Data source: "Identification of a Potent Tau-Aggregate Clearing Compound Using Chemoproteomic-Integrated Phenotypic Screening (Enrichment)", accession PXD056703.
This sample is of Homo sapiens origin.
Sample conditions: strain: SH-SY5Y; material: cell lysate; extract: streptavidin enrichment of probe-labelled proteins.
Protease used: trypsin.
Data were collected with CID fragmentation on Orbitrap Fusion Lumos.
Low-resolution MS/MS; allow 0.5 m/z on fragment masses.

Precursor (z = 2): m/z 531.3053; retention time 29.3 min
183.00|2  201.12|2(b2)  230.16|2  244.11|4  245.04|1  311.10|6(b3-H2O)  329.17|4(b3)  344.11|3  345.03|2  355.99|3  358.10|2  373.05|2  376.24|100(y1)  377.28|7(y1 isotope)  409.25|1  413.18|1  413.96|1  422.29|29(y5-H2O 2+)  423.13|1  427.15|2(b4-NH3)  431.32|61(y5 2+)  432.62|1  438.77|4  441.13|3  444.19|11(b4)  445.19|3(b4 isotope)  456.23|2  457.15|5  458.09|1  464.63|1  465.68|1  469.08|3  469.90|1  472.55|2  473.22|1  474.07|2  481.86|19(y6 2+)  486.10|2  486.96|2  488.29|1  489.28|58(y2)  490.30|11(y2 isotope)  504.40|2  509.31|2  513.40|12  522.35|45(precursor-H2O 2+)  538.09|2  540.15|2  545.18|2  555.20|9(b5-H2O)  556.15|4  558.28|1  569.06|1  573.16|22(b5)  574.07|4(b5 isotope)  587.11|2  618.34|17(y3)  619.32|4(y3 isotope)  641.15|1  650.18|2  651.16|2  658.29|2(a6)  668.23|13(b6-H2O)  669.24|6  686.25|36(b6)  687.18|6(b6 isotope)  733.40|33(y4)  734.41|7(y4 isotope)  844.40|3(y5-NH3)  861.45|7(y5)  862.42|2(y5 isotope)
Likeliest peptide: VTQDELK[TMT6plex]
Conf.: 0.99
Molecular formula: C43[13C]4H81N10[15N]O16; Precursor error: -0.6 ppm; Intensity explained: 84%; Bond coverage: 6 of 6; Protein's organism: Homo sapiens; Observed mass: 1060.596 Da